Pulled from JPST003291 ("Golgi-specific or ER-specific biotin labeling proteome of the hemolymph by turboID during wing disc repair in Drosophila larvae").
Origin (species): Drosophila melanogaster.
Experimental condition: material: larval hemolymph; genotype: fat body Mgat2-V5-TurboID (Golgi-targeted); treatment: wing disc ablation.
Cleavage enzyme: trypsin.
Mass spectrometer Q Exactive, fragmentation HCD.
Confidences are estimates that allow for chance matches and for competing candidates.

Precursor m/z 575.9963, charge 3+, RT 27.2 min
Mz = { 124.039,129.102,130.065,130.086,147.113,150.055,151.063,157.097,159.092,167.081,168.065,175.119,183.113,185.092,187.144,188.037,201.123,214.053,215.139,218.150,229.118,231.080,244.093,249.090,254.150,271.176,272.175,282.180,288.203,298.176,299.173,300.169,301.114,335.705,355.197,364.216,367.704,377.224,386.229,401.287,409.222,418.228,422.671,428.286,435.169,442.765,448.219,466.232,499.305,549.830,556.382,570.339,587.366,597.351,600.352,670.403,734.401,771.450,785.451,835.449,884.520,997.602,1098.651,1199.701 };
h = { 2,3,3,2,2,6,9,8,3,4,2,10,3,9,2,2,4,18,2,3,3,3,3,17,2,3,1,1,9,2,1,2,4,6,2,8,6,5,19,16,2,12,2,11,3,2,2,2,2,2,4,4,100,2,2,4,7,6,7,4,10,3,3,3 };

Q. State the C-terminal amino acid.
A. Lysine, written K.

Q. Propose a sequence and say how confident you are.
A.
- LDQGLTTIVNDKPIAK, very high, 99%

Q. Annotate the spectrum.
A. y_4 428.286, y_8 884.520, y_7 785.451, y_5 556.382, a_2 201.123, y_2 218.150, y_9 997.602, b_2 229.118, y_11 1199.701, y_10 1098.651, y_1-H2O 129.102, y_11^2 600.352, y_1 147.113, y_1-NH3 130.086, y_8^2 442.765, y_10^2 549.830, y_9^2 499.305

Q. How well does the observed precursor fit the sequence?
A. By calculation the m/z is 575.9964, which means an error of -0.1 ppm.

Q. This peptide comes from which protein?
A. Hemolectin (Hml, Q9U5D0), residues 930 to 945.